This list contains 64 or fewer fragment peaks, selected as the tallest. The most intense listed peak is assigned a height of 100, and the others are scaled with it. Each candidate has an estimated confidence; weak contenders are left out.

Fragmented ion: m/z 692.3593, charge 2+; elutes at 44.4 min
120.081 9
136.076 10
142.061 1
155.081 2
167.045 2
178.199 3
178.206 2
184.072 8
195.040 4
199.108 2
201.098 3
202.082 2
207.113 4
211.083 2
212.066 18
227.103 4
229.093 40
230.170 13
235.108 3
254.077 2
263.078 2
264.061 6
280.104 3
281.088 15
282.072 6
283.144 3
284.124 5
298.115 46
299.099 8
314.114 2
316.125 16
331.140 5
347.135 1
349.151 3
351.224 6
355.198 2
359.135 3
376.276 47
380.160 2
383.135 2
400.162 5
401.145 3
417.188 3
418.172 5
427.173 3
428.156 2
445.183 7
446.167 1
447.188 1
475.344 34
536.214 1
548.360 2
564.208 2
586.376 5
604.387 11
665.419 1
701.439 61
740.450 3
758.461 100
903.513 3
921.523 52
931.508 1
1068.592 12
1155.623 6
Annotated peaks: {"Imm-F": 120.08, "Imm-Y": 136.08, "internal GP": 155.08, "internal NS-H2O": 184.07, "internal PE-CO": 199.11, "a2": 201.10, "internal NS": 202.08, "internal SF-CO": 207.11, "b2-H2O": 211.08, "b2-NH3": 212.07, "internal PE": 227.10, "b2": 229.09, "cleaved tag": 230.17, "internal SF": 235.11, "internal GPE": 284.12, "b3-H2O": 298.12, "b3-NH3": 299.10, "b3": 316.13, "internal NSF-H2O": 331.14, "internal NSF": 349.15, "y1": 376.28, "b4-H2O": 445.18, "b4-NH3": 446.17, "internal YGPE": 447.19, "y2": 475.34, "y3-H2O": 586.38, "y3": 604.39, "y4": 701.44, "y5-H2O": 740.45, "y5": 758.46, "y6-H2O": 903.51, "y6": 921.52, "y7": 1068.59, "y8": 1155.62}
Assignment: NNSFYGPEVK[TMT6plex], probability 99%
Explained intensity: 85%; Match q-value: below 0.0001; Protein match: Xanthine dehydrogenase/oxidase (Xdh, Q00519); Location: 707-716; Organism: Mus musculus; Precursor neutral mass: 1382.704 Da; Residues the ladder does not order: none

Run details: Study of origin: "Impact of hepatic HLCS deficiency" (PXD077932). The sample was taken from Mus musculus. The sample: run type: fraction series; material: liver; genotype: Hlcs floxed; time: 24 h fasted; tmt mix: eGFP-injected control and iCre-injected Hlcs liver knockout; fraction: 22. Proteins were proteolysed with trypsin. Spectra were recorded on Orbitrap Fusion Lumos using HCD fragmentation.